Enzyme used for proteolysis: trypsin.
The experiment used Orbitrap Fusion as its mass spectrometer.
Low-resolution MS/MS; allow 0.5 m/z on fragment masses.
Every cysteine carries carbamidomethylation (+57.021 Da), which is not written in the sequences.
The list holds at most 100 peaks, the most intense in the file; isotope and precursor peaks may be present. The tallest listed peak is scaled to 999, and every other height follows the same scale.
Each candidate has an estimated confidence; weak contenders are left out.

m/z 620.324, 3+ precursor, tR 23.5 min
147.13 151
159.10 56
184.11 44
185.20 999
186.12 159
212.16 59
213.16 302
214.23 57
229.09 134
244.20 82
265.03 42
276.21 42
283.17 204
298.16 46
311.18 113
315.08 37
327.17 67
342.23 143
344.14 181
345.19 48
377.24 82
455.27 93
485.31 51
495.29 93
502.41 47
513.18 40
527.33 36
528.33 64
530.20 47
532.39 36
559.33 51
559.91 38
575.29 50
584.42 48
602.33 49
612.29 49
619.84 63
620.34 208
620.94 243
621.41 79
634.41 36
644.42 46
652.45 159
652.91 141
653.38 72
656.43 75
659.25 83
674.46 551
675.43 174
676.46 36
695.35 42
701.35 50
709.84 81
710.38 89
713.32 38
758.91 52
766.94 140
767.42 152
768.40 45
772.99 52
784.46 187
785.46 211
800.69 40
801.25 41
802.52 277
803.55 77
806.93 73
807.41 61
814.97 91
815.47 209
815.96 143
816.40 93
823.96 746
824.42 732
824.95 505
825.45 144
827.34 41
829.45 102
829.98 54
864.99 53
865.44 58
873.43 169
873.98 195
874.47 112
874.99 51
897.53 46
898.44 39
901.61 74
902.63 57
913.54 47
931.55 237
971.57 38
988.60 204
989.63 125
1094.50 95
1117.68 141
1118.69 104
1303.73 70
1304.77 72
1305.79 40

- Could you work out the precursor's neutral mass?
  A neutral mass of 1857.950 Da follows from (m/z − 1.00728) × 3.

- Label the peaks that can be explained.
  y1+ = 147.13, W immonium = 159.10, a2+ = 185.20, b2+ = 213.16, y2+ = 276.21, b3+ = 327.17, y3+ = 377.24, a5+ = 528.33, y11++ = 652.45, y6-H2O+ = 656.43, y6+ = 674.46, y6+ iso1 = 675.43, y12++ = 709.84, y13++ = 766.94, y7-H2O+ = 784.46, y7-NH3+ = 785.46, y7+ = 802.52, y7+ iso1 = 803.55, y14-H2O++ = 814.97, y14++ = 823.96, y15++ = 873.43, y8+ = 901.61, y9-NH3+ = 971.57, y9+ = 988.60, y9+ iso1 = 989.63, y10+ = 1117.68, y10+ iso1 = 1118.69, y11+ = 1303.73, y11+ iso1 = 1304.77

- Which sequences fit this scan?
  LVNNDWESVKPSLTEK (99%)

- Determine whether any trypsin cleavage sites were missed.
  There are none.

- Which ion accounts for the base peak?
  The signal at m/z 185.20 corresponds to a2+, namely the first 2 residues (LV), charge 1+, minus CO.

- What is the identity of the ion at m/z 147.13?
  The ion y1+ accounts for m/z 147.13: the last residue (K), charge 1+.

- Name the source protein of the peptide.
  Uncharacterized protein (Nmar_0630, A9A397), residues 318 to 333.